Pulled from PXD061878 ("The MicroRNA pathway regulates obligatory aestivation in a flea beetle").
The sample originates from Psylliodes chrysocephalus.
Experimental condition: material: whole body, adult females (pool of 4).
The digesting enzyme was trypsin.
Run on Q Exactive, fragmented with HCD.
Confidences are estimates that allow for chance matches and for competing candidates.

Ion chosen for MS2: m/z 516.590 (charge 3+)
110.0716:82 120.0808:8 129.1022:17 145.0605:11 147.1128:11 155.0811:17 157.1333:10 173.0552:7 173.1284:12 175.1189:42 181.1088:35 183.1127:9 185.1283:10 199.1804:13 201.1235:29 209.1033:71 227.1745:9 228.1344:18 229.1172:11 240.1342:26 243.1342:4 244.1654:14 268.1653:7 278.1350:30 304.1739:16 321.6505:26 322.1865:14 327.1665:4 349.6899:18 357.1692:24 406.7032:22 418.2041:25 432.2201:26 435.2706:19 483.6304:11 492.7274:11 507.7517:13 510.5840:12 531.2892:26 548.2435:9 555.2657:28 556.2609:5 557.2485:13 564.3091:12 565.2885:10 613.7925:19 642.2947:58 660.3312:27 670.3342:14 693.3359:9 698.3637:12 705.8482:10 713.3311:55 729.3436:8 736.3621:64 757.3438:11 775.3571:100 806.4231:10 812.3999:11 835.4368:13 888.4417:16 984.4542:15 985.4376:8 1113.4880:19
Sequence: HALLEGDVASHQDR
Confidence: 99%
PTMs: none
Monoisotopic mass: 1546.7488 Da
Bond coverage: 11 of 13
Organism: Psylliodes chrysocephalus
Measured neutral mass: 1546.748 Da
Residues the ladder does not order: G6-D7, Q12-D13
Labelled peaks: Imm-H = 110.0716 | b2+ = 209.1033 | b7+ = 736.3621 | y5+ = 642.2947 | y6+ = 713.3311 | y1+ = 175.1189 | a2+ = 181.1088 | y4++ = 278.1350 | y4+ = 555.2657 | y5++ = 321.6505 | y3+ = 418.2041 | y6++ = 357.1692 | y7++ = 406.7032 | b4+ = 435.2706 | y11++ = 613.7925 | y10+ = 1113.4880 | b3-H2O+ = 304.1739 | y9+ = 984.4542 | y12++ = 670.3342 | b3+ = 322.1865 | y10++ = 557.2485 | b8+ = 835.4368 | internal-LL-CO = 199.1804 | prec-H2O+++ = 510.5840 | b5+ = 564.3091 | internal-GD-CO = 145.0605 | y9++ = 492.7274 | y7+ = 812.3999 | y13++ = 705.8482 | internal-AL-CO = 157.1333 | internal-AL = 185.1283 | internal-LL = 227.1745 | y10-H2O++ = 548.2435 | internal-GD = 173.0552 | internal-LE = 243.1342